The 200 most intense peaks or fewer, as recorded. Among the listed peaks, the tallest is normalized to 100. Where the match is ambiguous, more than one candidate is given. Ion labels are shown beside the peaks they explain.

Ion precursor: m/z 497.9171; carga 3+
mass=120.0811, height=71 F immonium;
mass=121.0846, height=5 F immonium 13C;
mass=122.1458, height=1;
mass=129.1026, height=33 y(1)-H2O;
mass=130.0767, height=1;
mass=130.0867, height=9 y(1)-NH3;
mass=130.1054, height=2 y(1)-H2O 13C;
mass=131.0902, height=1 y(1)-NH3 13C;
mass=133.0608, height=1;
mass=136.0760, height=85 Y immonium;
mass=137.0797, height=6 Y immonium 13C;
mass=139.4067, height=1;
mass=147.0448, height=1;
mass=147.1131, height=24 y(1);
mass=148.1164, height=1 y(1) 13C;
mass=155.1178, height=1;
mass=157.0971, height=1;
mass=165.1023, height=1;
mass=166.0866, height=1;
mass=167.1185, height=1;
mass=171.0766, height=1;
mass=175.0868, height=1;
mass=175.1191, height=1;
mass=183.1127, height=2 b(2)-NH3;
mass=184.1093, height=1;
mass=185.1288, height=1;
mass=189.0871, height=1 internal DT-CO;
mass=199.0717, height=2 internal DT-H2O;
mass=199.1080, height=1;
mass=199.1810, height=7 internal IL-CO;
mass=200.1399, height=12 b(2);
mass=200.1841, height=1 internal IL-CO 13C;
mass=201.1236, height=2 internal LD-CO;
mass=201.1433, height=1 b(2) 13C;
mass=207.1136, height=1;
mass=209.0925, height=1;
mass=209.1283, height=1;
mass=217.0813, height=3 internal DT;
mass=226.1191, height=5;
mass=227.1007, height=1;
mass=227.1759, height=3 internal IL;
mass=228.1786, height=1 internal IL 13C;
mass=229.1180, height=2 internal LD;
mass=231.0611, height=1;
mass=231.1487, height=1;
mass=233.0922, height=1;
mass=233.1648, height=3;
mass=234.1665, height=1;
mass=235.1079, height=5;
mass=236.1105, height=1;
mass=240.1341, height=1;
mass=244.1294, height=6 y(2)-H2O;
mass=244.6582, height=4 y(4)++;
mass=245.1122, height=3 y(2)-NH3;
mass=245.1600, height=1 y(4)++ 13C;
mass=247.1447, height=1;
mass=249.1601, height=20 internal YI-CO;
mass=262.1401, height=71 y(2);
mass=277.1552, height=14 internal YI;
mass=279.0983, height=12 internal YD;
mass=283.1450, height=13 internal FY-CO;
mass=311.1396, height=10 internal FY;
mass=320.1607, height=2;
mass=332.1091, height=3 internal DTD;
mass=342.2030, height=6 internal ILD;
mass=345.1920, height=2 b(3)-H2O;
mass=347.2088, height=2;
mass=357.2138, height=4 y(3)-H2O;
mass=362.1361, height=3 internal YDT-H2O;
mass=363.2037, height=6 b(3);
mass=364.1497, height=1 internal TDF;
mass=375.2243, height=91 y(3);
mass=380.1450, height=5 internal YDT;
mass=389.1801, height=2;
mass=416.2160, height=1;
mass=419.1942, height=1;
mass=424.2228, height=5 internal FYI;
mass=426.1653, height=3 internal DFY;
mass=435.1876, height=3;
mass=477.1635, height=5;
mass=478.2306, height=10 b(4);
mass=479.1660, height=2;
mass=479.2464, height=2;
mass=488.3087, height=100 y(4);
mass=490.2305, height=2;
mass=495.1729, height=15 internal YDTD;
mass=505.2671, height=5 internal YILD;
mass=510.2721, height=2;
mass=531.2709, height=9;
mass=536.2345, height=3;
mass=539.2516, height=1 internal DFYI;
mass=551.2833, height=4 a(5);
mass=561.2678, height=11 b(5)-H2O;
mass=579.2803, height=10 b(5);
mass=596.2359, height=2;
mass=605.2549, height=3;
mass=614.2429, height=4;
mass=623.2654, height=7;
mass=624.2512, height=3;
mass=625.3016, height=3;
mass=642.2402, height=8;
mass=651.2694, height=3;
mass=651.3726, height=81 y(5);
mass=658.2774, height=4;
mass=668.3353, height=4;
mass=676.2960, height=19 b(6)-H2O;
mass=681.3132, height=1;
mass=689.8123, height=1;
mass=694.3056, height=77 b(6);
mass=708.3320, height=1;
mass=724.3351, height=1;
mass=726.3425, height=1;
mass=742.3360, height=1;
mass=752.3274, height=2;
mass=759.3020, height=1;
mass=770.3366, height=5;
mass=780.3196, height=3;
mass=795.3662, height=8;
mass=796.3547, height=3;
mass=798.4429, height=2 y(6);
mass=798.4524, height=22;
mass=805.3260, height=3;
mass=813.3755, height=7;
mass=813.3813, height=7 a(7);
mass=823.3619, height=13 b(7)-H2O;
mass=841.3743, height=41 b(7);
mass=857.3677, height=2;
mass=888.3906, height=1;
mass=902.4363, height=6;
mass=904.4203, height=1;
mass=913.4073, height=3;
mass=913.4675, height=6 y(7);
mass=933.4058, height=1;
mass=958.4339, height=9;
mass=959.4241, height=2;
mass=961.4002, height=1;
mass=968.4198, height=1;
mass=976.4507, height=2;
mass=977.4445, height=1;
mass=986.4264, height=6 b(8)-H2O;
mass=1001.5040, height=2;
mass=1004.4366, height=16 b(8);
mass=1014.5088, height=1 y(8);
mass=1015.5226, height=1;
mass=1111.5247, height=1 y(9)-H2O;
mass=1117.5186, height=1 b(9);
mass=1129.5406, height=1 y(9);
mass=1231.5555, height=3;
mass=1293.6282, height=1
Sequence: AKYDTDFYILDK
Match confidence: 99%
PTMs: none
Explained intensity: 83%
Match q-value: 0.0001
Measured neutral mass: 1490.729 Da
Order taken from the database: A1-K2

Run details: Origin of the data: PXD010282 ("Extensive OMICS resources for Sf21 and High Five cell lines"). Species listed for the study: Spodoptera frugiperda and Trichoplusia ni. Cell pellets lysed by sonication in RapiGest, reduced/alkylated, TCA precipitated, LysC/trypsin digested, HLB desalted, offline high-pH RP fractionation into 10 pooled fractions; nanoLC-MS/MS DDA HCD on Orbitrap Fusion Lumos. The sample: strain: High Five; material: cells; extract: tryptic peptides, high pH reversed-phase prefractionated; method: MaxQuant Andromeda peak list, HCD FTMS. Peptides were generated by digestion with trypsin. These are deconvoluted peaks, so an ion of higher charge, the precursor included, can appear at its 1+ m/z.